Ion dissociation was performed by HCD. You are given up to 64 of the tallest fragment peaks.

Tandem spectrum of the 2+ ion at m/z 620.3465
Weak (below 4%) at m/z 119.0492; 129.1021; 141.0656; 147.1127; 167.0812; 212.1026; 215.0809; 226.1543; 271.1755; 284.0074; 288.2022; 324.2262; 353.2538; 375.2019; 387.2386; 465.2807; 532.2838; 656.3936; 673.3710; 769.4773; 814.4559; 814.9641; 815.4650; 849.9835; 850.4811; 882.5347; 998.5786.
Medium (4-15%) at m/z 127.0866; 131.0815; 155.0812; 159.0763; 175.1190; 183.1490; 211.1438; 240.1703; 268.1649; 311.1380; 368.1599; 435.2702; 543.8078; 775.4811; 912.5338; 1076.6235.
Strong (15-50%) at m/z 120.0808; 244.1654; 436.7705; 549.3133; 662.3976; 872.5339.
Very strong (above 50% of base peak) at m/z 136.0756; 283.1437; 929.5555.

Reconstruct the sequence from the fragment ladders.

The uncharged mass of the precursor at m/z 620.3465 (2+) is 1238.678 Da.

y ladder (C-terminus first), start = water + proton (19.018):
y1 175.1190: +156.1012 = R
y2 288.2022: +113.0832 = L/I
y3 435.2702: +147.0680 = F
y4 549.3133: +114.0431 = N
y5 662.3976: +113.0843 = L/I
y6 775.4811: +113.0835 = L/I
y7 872.5339: +97.0528 = P
y8 929.5555: +57.0216 = G
y9 1076.6235: +147.0680 = F
MH+ - last y ion: 163.06 = Y

b series, read from the N-terminus, starting from a proton (1.007):
b2 311.1380: +310.1307 = a gap, perhaps F + Y
b3 368.1599: +57.0219 = G

It matches YFGPILNFLR, which is 1238.681 Da by calculation. Caveat: nothing in these steps tells L from I.

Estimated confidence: 99%
Peak annotations: 175.1190 = y_1, 288.2022 = y_2, 435.2702 = y_3, 549.3133 = y_4, 662.3976 = y_5, 775.4811 = y_6, 872.5339 = y_7, 436.7705 = y_7^2, 929.5555 = y_8, 465.2807 = y_8^2, 1076.6235 = y_9, 311.1380 = b_2, 368.1599 = b_3, 271.1755 = y_2-NH3, 532.2838 = y_4-NH3, 912.5338 = y_8-NH3, 673.3710 = b_6-H2O, 283.1437 = a_2, 127.0866 = int. GP-CO, 155.0812 = int. GP, 183.1490 = int. PI-CO, 211.1438 = int. PI, 268.1649 = int. GPI, 324.2262 = int. PIL, 375.2019 = int. LNF, 120.0808 = F immonium, 136.0756 = Y immonium